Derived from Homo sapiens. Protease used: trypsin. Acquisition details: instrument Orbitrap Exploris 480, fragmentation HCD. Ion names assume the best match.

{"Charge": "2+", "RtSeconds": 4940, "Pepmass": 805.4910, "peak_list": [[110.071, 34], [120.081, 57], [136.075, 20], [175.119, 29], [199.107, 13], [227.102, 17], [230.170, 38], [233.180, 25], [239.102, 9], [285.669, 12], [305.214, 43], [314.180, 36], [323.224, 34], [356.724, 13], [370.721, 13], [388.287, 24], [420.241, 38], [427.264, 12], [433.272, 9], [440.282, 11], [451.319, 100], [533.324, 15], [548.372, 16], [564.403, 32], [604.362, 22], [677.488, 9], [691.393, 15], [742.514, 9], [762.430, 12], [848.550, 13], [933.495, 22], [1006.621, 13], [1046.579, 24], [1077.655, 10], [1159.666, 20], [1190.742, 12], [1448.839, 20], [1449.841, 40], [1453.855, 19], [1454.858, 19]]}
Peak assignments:
y1	451.319
y2	564.403
y3	677.488
y5	848.550
y7	1006.621
y8	1077.655
y9	1190.742
b1	420.241
b2	533.324
b3	604.362
b4	691.393
b5	762.430
b7	933.495
b8	1046.579
b9	1159.666
intact tag	305.214
Suggested sequence: (tmtpro)-DLASAGNLLK(tmtpro)
Confidence: almost certain, 99%
Other candidates: none
Modifications: a TMTpro tag on the N-terminus and a TMTpro tag on K10
Intensity explained: 43%
Backbone bonds with an ion: 8 of 9
Source protein: Spectrin alpha chain, erythrocytic 1 (SPTA1, P02549)